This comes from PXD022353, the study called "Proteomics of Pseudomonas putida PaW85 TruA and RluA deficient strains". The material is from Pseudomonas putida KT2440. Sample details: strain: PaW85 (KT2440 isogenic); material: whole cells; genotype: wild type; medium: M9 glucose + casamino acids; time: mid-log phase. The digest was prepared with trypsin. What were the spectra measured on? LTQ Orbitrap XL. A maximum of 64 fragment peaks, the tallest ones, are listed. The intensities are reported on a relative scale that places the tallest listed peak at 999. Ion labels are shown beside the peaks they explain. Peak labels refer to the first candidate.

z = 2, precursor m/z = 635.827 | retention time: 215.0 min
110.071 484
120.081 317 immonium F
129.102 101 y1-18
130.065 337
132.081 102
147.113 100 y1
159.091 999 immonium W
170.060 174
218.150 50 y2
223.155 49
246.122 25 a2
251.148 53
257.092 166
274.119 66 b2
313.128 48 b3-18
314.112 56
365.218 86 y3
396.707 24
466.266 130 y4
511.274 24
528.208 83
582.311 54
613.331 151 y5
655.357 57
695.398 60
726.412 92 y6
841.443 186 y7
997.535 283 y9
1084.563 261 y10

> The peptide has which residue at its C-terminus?
Lysine, symbol K.

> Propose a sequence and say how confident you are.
{"WSGVDLFTFAK": "high"}

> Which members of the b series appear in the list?
b2.